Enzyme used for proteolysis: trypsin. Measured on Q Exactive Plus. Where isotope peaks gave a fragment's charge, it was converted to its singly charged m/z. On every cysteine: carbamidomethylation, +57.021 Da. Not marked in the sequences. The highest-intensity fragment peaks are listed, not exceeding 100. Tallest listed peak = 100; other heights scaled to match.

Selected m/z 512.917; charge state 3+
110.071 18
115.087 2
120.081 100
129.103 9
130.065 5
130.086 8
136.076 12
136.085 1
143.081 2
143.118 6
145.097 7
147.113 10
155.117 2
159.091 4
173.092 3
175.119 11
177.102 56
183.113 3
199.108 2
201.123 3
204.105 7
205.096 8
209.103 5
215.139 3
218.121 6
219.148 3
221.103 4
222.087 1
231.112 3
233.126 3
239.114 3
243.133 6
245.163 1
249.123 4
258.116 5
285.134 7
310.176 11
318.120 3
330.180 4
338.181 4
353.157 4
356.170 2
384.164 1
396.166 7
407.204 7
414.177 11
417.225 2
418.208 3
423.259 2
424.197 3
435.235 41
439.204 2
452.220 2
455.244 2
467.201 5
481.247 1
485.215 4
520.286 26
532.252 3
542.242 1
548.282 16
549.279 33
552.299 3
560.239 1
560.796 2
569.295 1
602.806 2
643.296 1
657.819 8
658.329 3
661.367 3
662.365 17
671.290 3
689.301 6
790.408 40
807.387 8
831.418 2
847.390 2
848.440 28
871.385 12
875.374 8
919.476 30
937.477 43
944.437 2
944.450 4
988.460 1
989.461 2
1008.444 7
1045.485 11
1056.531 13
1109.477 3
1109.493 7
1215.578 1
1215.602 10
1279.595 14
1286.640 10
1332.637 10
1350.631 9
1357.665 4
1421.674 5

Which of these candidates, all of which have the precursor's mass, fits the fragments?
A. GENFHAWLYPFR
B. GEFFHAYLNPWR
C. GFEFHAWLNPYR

The peptide is GFEFHAWLNPYR (C).

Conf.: 99%
Matched peaks: immonium H at 110.071; immonium F at 120.081; immonium Y at 136.076; immonium W at 159.091; y1 at 175.119; a2 at 177.102; b2 at 205.096; int. HA at 209.103; y3^2+ at 218.121; int. FH at 285.134; y2 at 338.181; int. FHA at 356.170; int. EFH-H2O at 396.166; int. EFH at 414.177; y3-H2O at 417.225; y3-NH3 at 418.208; y3 at 435.235; int. EFHA at 485.215; y4-NH3 at 532.252; y4 at 549.279; y10-H2O^2+ at 657.819; y5 at 662.365; b6-H2O at 671.290; b6 at 689.301; y6-NH3 at 831.418; a7 at 847.390; y6 at 848.440; b7 at 875.374; y7 at 919.476; b8 at 988.460; y8 at 1056.531; y10 at 1332.637